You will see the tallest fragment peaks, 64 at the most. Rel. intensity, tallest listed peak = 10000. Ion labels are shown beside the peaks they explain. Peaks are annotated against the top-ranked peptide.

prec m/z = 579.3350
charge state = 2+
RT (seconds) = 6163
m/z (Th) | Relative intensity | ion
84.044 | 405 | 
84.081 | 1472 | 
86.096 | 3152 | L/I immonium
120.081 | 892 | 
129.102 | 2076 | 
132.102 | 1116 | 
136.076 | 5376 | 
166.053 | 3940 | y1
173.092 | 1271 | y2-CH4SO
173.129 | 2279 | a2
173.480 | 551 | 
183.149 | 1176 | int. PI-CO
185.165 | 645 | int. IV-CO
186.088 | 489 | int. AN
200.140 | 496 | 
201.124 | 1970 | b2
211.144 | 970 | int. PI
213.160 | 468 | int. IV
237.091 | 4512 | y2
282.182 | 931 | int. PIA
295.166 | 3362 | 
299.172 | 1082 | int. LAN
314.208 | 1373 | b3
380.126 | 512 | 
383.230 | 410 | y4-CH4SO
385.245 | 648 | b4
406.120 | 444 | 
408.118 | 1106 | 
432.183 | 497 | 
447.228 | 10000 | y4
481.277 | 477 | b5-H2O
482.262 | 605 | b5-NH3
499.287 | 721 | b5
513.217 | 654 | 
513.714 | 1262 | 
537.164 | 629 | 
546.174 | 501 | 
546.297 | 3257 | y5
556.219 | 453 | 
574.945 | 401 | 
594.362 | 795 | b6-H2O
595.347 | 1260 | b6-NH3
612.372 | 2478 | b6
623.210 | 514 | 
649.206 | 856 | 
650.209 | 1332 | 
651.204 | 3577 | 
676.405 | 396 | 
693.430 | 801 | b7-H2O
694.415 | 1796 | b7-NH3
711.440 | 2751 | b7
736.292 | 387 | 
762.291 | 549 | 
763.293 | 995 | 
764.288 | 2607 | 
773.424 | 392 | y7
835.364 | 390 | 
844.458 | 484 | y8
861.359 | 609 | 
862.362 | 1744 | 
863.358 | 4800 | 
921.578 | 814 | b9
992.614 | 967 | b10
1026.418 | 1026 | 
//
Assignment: SLLANIVPIAM[Oxidation]
Assignment confidence: very high, 99%
Mass error: +2.5 ppm | Cleavages seen: 8 of 10 | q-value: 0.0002 | Protein match: NADH-ubiquinone oxidoreductase chain 4L (MT-ND4L, P03901) | Precursor neutral mass: 1156.655 Da

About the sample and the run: Sample species: Homo sapiens. Sample conditions: run type: fraction series; strain: SK-N-MC expressing HLA-A*02:01; material: cells; health: Ewing sarcoma; treatment: interferon gamma; dose: 100 IU/mL; time: 24 h; extract: HLA class I peptides (bb7.2 immunoprecipitation); fraction: 4. Enzyme: none (no digestion step). The peptide ions were fragmented by HCD; the mass spectrometer was Orbitrap Fusion.